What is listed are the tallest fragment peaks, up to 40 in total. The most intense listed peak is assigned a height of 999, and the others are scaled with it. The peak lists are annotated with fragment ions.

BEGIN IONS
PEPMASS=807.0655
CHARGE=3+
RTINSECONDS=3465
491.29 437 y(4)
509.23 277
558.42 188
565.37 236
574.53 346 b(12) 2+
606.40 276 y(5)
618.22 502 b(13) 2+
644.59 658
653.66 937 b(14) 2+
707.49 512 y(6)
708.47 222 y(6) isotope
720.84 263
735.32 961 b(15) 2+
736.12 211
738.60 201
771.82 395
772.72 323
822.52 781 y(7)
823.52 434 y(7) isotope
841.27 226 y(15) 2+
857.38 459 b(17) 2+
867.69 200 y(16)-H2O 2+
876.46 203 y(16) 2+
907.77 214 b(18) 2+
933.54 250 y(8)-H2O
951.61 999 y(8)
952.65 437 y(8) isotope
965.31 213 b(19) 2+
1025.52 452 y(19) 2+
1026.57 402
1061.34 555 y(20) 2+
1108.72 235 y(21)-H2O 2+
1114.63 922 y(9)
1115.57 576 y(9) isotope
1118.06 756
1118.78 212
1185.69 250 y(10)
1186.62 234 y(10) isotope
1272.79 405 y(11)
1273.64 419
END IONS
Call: GKLAAQVAHASLSAYEDTDSQTR, very strong
PTMs: none
Monoisotopic mass: 2418.1775 Da
Bonds covered: 12 of 22
Protein: Peptidyl-tRNA hydrolase (pth, A0A8T5CFV9)
Species: Haloferax volcanii
Observed mass: 2418.175 Da
Residues whose order the peaks leave open: G1-L3, A5-V7, H9-L12, S20-R23

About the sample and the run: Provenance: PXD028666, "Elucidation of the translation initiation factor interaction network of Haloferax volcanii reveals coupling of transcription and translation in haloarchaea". The sample derives from Haloferax volcanii. The study maps the protein-protein interaction network of archaeal translation initiation factors and RNA polymerase subunits in Haloferax volcanii. N-terminally His6-tagged baits were overproduced in deletion or wild-type strains, affinity isolated under high salt, and co-isolated proteins identified by LC-MS/MS, with DHFR-overproducing and empty-vector strains as negative controls, in three biological replicates. Recorded for this sample: material: cytoplasmic extract, nickel affinity eluate; extract: His6-tag co-affinity isolation, tryptic digest. The digest was prepared with trypsin. The peptide ions were fragmented by CID; the mass spectrometer was LTQ Orbitrap Velos. MS2 resolution: low (0.5 m/z tolerance).